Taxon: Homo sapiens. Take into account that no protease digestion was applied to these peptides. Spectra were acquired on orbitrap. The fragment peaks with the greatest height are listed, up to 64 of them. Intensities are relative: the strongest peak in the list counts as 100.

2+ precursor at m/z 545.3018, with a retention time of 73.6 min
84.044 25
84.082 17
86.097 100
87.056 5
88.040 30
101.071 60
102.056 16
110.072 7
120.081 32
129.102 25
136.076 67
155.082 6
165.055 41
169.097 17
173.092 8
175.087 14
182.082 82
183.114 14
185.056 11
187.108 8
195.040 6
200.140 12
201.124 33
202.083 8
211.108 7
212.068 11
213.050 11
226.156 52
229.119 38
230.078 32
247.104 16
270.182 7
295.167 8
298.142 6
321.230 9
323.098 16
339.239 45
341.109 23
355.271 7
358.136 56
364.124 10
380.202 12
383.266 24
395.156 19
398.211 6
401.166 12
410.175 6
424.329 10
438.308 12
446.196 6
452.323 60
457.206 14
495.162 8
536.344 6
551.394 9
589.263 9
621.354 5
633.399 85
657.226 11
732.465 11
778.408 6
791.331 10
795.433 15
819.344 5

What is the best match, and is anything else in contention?
DNQVPKLLY 99%

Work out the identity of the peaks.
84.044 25 immonium Q-NH3
84.082 17 immonium K-NH3
86.097 100 immonium L/I
87.056 5 immonium N
88.040 30 a1+
101.071 60 immonium Q
102.056 16 ?
110.072 7 ?
120.081 32 ?
129.102 25 ?
136.076 67 immonium Y
155.082 6 ?
165.055 41 ?
169.097 17 ?
173.092 8 ?
175.087 14 ?
182.082 82 y1+
183.114 14 ?
185.056 11 ?
187.108 8 ?
195.040 6 ?
200.140 12 ?
201.124 33 ?
202.083 8 a2+
211.108 7 ?
212.068 11 b2-H2O+
213.050 11 b2-NH3+
226.156 52 int. PK
229.119 38 ?
230.078 32 b2+
247.104 16 ?
270.182 7 ?
295.167 8 y2+
298.142 6 ?
321.230 9 ?
323.098 16 ?
339.239 45 int. PKL
341.109 23 b3-NH3+
355.271 7 int. KLL
358.136 56 b3+
364.124 10 ?
380.202 12 ?
383.266 24 ?
395.156 19 ?
398.211 6 ?
401.166 12 ?
410.175 6 ?
424.329 10 ?
438.308 12 int. VPKL
446.196 6 ?
452.323 60 int. PKLL
457.206 14 b4+
495.162 8 ?
536.344 6 y4+
551.394 9 ?
589.263 9 ?
621.354 5 ?
633.399 85 y5+
657.226 11 ?
732.465 11 y6+
778.408 6 b7-NH3+
791.331 10 ?
795.433 15 b7+
819.344 5 ?

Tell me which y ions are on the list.
y1, y2, y4, y5 and y6.

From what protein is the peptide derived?
RPA-related protein RADX (RADX, Q6NSI4), residues 449 to 457.